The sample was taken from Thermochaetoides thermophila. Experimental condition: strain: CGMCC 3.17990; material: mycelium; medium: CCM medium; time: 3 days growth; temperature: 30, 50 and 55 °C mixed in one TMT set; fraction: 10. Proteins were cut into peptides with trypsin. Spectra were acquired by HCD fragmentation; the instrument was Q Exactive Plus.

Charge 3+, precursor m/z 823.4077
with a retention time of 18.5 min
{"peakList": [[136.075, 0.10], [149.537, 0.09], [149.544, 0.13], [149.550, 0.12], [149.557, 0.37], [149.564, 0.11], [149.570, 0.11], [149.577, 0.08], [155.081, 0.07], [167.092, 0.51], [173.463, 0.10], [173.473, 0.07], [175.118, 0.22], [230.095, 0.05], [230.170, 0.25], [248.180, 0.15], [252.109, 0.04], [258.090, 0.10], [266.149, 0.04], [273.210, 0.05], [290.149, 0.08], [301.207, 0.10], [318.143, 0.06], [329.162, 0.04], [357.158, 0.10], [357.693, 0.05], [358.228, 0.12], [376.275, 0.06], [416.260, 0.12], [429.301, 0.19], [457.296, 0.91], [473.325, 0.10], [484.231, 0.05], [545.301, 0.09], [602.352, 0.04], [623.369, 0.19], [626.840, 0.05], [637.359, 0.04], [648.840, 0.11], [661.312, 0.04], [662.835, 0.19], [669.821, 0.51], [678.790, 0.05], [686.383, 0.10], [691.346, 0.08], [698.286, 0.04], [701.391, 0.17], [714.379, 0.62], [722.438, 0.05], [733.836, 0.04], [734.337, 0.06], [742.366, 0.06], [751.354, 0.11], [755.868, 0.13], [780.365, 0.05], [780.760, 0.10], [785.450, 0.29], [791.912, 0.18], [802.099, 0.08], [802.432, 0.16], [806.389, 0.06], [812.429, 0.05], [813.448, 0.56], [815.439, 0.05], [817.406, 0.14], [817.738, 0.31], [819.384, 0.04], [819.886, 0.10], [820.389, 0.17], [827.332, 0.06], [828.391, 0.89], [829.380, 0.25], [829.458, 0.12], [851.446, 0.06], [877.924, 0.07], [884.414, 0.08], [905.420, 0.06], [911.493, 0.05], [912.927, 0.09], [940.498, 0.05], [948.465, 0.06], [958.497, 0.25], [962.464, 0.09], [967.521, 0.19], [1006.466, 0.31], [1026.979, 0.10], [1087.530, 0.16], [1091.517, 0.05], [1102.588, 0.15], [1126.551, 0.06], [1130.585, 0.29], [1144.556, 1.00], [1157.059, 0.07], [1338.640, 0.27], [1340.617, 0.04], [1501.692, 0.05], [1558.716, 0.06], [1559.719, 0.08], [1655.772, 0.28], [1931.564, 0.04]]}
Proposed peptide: (tmt)-AGVPC(cam)VPGYH(cam)GEEQGVEQLR (confidence 90%)
Modifications: a TMT 6/10/11-plex tag on the N-terminus, carbamidomethylation on C5 and carbamidomethylation on H10
Formula: C103[13C]4H167N30[15N]O34S
Monoisotopic mass: 2467.2117 Da
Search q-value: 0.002
Species: Chaetomium thermophilum
Precursor neutral mass: 2467.201 Da
Fragment matches: 1144.56 [y(10)], 457.30 [b(3)], 828.39 [y(14)²⁺], 714.38 [b(5)], 813.45 [b(6)], 669.82 [y(11)²⁺], 1006.47 [y(17)²⁺], 817.74 [prec-NH3³⁺], 1130.59 [b(9)], 785.45 [a(6)], 1655.77 [y(14)], 1338.64 [y(11)], 230.17 [intact tag], 958.50 [y(8)], 175.12 [y(1)], 429.30 [a(3)], 662.84 [b(10)²⁺], 967.52 [b(8)], 820.39 [b(13)²⁺], 701.39 [y(6)], 1087.53 [y(9)], 1102.59 [a(9)], 817.41 [prec-H2O³⁺], 755.87 [b(12)²⁺], 416.26 [y(3)], 358.23 [b(2)], 829.46 [y(7)], 751.35 [y(12)²⁺], 136.08 [imm Y], 686.38 [a(5)], 258.09 [int PC(cam)], 357.16 [int VPC(cam)], 301.21 [b(1)], 1026.98 [b(17)²⁺], 912.93 [b(15)²⁺], 545.30 [y(4)], 962.46 [b(16)²⁺], 884.41 [b(14)²⁺], 691.35 [b(11)²⁺], 1559.72 [y(13) M+1], 155.08 [int PG], 877.92 [y(15)²⁺], 1558.72 [y(13)], 1126.55 [y(10)-H2O], 318.14 [int PGY], 812.43 [y(7)-NH3], 1501.69 [y(12)], 230.10 [int PC(cam)-CO], 273.21 [a(1)], 698.29 [int PGYH(cam)GE], 819.38 [y(14)-H2O²⁺], 252.11 [int H(cam)G], 661.31 [y(11)-NH3²⁺]